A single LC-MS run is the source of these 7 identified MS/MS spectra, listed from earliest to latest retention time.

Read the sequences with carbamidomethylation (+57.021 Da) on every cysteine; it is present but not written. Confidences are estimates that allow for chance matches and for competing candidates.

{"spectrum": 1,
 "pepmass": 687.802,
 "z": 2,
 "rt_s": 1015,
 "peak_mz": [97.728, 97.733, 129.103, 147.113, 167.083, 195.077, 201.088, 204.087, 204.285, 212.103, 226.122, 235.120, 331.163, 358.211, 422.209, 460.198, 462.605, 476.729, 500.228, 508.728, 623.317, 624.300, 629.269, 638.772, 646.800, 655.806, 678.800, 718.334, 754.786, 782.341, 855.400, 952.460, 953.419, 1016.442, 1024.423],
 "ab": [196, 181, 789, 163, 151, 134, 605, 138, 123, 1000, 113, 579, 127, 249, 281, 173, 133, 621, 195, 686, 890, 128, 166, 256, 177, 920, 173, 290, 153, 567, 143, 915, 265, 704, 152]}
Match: GTAEPHSASDAGM[+15.9949]K
Posterior probability: 0.90
PTMs: oxidation on M13 | Formula: C54H87N17O23S | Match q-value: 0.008 | Source protein: Lysophosphatidylserine lipase ABHD12 (Abhd12, Q99LR1)
Peak identities:
147.113	y1 +K
422.209	y4 +AGM[+15.9949]
782.341	y8
460.198	y9^2 +H
1016.442	y10 +P
508.728	y10^2
1024.423	b11
129.103	y1-H2O
358.211	y4-CH4SO
718.334	y8-CH4SO
855.400	y9-CH4SO
476.729	y10-CH4SO^2
212.103	b3-H2O
655.806	parent-CH4SO^2
678.800	parent-H2O^2

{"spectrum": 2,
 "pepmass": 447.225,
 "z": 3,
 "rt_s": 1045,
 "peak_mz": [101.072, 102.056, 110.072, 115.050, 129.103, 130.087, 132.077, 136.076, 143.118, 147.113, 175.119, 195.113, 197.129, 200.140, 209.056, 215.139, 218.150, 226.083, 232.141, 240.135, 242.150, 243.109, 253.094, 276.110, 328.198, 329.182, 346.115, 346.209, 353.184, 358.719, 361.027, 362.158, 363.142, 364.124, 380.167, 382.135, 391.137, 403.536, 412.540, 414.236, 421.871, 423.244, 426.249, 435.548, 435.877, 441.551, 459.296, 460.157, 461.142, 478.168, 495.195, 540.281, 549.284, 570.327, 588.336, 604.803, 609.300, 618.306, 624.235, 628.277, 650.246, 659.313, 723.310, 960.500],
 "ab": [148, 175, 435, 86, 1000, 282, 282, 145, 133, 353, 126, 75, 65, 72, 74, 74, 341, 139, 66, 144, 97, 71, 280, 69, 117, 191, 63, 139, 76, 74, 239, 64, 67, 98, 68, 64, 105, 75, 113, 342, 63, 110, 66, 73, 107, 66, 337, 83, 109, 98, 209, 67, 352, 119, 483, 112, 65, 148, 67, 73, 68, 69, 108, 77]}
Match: NQHDEKELQAK
Posterior probability: 0.99
PTMs: none | Formula: C55H90N18O21 | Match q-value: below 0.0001 | Source protein: Microtubule-associated protein 2 (Map2, P20357)
Peak identities:
147.113	y1 +K
218.150	y2 +A
346.209	y3 +Q
459.296	y4 +L
588.336	y5 +E
358.719	y6^2 +K
423.244	y7^2 +E
960.500	y8 +D
549.284	y9^2 +H
243.109	b2 +NQ
380.167	b3 +H
495.195	b4 +D
624.235	b5 +E
129.103	y1-H2O
130.087	y1-NH3
200.140	y2-H2O
328.198	y3-H2O
329.182	y3-NH3
570.327	y5-H2O
414.236	y7-H2O^2
540.281	y9-H2O^2
604.803	y10-NH3^2
226.083	b2-NH3
362.158	b3-H2O
363.142	b3-NH3
478.168	b4-NH3
441.551	parent-NH3^3
242.150	LQ internal
253.094	HD internal
364.124	HDE-H2O internal
382.135	HDE internal
101.072	imm(Q)
102.056	imm(E)
110.072	imm(H)

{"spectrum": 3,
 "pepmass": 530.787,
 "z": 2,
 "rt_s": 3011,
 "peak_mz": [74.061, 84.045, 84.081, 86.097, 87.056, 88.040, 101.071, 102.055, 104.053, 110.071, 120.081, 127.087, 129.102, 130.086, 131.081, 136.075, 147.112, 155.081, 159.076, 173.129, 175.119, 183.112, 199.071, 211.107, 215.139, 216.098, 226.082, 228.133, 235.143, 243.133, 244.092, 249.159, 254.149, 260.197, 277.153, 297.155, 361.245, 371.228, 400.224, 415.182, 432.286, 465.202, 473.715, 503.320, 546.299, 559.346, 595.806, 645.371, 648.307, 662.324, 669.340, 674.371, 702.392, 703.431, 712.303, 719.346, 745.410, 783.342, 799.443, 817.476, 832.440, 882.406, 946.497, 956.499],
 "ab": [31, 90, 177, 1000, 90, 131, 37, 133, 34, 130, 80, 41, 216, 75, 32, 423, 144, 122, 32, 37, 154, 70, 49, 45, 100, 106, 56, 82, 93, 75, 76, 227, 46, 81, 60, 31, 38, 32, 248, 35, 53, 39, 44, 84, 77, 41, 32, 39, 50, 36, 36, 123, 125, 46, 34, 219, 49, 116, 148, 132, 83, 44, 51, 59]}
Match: NENSLAATLK
Posterior probability: 0.99
PTMs: none | Formula: C44H77N13O17 | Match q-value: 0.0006 | Source protein: Vacuolar ATPase assembly integral membrane protein Vma21 (Vma21, Q78T54)
Peak identities:
147.112	y1 +K
260.197	y2 +L
361.245	y3 +T
432.286	y4 +A
503.320	y5 +A
703.431	y7 +SL
817.476	y8 +N
244.092	b2 +NE
129.102	y1-H2O
130.086	y1-NH3
226.082	b2-H2O
87.056	a1
216.098	a2
74.061	imm(T)
84.045	imm(E-H2O)
84.081	imm(K-NH3)
86.097	imm(L/I)
102.055	imm(E)

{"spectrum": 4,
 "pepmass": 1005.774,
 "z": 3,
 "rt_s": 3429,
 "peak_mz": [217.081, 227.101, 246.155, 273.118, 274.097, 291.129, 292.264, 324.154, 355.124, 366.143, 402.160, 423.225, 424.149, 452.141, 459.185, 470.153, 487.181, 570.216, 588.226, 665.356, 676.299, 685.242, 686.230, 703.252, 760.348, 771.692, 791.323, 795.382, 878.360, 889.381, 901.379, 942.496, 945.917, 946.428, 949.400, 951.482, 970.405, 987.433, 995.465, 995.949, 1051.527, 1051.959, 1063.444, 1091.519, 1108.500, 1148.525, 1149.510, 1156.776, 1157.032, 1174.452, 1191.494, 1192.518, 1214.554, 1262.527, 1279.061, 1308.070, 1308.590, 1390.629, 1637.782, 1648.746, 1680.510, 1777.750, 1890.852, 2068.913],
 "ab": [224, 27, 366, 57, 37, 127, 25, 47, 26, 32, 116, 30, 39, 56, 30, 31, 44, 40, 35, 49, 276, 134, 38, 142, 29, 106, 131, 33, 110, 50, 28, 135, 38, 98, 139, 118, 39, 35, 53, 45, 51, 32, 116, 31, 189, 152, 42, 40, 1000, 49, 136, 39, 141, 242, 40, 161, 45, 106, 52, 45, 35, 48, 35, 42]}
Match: TDGQGEDPPEVLEEEKAQNASDGNSGDAR
Posterior probability: 0.99
PTMs: none | Formula: C119H187N37O55 | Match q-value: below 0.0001 | Source protein: Immunity-related GTPase family Q protein (Irgq, Q8VIM9)
Peak identities:
246.155	y2 +AR
676.299	y7
791.323	y8 +D
878.360	y9 +S
949.400	y10 +A
1063.444	y11 +N
1191.494	y12 +Q
1262.527	y13 +A
1390.629	y14 +K
760.348	y15^2 +E
1648.746	y16 +E
1777.750	y17 +E
889.381	y17^2
1890.852	y18 +L
945.917	y18^2
995.465	y19^2 +V
1108.500	y21^2 +PE
1157.032	y22^2 +P
1214.554	y23^2 +D
1279.061	y24^2 +E
217.081	b2 +TD
402.160	b4 +GQ
459.185	b5 +G
588.226	b6 +E
703.252	b7 +D
1174.452	y12-NH3
1148.525	y22-NH3^2
570.216	b6-H2O
685.242	b7-H2O
686.230	b7-NH3
227.101	PE internal
273.118	NAS internal
324.154	PPE internal
423.225	PPEV internal

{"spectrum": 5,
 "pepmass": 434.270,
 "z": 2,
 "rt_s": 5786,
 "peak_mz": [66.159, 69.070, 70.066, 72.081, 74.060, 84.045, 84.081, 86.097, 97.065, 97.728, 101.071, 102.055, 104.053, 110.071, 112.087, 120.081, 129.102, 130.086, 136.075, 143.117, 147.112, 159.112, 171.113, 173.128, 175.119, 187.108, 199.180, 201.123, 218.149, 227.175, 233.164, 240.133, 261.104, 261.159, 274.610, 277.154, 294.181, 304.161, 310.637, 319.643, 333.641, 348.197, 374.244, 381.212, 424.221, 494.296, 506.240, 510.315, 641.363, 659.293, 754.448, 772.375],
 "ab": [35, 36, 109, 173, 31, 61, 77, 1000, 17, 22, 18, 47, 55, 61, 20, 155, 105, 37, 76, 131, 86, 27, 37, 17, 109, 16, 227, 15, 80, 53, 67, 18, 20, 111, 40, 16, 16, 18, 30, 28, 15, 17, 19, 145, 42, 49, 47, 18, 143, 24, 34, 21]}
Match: ILFIYAK
Posterior probability: 0.99
PTMs: none | Formula: C45H70N8O9 | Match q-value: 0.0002 | Source protein: TBC1 domain family member 13 (Tbc1d13, Q8R3D1)
Peak identities:
147.112	y1 +K
218.149	y2 +A
381.212	y3 +Y
494.296	y4 +I
641.363	y5 +F
754.448	y6 +L
227.175	b2 +IL
374.244	b3 +F
129.102	y1-H2O
130.086	y1-NH3
201.123	y2-NH3
199.180	a2
233.164	LF-CO internal
261.159	LF internal
277.154	IY internal
424.221	FIY internal
84.081	imm(K-NH3)
86.097	imm(L/I)
120.081	imm(F)
136.075	imm(Y)

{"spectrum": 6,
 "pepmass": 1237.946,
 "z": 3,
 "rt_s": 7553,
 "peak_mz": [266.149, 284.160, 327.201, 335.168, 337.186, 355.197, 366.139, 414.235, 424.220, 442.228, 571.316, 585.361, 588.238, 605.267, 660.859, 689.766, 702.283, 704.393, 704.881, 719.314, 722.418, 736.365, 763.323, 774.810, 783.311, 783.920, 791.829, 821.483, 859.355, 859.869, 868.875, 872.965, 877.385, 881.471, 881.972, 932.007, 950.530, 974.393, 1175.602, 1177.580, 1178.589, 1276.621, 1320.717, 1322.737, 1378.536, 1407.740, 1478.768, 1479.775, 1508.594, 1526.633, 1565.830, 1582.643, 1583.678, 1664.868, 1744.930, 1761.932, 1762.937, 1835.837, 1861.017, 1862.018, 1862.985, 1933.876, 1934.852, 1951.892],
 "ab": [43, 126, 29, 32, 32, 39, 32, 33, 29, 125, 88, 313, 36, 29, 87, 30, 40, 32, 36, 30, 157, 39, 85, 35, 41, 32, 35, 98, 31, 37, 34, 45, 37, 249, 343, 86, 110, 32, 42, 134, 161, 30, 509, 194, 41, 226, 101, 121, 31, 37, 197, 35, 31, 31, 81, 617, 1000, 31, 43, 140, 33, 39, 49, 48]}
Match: GTGFNQNNGTGSENFGLGVVPVSASPSSVEVHPVLEK
Posterior probability: 0.90
PTMs: none | Formula: C161H251N45O56 | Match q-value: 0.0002 | Source protein: YTH domain-containing family protein 3 (Ythdf3, Q8BYK6)
Peak identities:
585.361	y5
722.418	y6 +H
821.483	y7 +V
950.530	y8 +E
1320.717	y12
660.859	y12^2
1407.740	y13 +S
1478.768	y14 +A
1565.830	y15 +S
1664.868	y16 +V
1761.932	y17 +P
881.471	y17^2
1861.017	y18 +V
605.267	b6
719.314	b7 +N
1378.536	b14
1582.643	b16 +FG
1744.930	y17-NH3
872.965	y17-NH3^2
588.238	b6-NH3
702.283	b7-NH3
974.393	b10-NH3
1508.594	b15-NH3
1933.876	b20-NH3
266.149	PVS-H2O internal
284.160	PVS internal
327.201	GLGV internal
355.197	PVSA internal
442.228	PVSAS internal
881.972	y17^2 M+1
1479.775	y14 M+1
1762.937	y17 M+1

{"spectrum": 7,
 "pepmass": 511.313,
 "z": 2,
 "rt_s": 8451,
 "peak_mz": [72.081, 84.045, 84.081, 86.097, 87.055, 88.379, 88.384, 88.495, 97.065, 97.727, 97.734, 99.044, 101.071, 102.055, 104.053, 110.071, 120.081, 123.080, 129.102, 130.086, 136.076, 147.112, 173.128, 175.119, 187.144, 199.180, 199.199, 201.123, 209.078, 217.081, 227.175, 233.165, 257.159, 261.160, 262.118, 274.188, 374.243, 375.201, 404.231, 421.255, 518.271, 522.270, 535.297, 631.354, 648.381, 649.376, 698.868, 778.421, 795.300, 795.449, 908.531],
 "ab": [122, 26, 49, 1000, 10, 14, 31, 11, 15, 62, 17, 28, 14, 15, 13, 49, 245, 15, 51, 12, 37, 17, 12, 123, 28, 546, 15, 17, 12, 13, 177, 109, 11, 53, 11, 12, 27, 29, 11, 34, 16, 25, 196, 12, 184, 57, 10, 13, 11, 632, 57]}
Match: LIFLNFVR
Posterior probability: 0.99
PTMs: none | Formula: C51H80N12O10 | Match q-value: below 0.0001 | Source protein: Lysophosphatidylserine lipase ABHD12 (Abhd12, Q99LR1)
Peak identities:
175.119	y1 +R
274.188	y2 +V
421.255	y3 +F
535.297	y4 +N
648.381	y5 +L
795.449	y6 +F
908.531	y7 +I
227.175	b2 +LI
374.243	b3 +F
257.159	y2-NH3
404.231	y3-NH3
518.271	y4-NH3
631.354	y5-NH3
778.421	y6-NH3
199.180	a2
233.165	IF-CO internal
261.160	IF internal
262.118	NF internal
375.201	FLN internal
522.270	FLNF internal
72.081	imm(V)
86.097	imm(L/I)
87.055	imm(N)
120.081	imm(F)

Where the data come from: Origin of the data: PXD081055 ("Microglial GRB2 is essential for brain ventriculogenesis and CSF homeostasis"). Organism(s): Mus musculus. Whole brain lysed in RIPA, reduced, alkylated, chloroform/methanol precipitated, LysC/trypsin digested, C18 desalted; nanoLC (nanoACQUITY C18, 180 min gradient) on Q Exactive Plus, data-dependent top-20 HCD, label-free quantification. Proteins were subjected to digestion with trypsin. The peptide ions were fragmented by HCD; the mass spectrometer was Q Exactive Plus.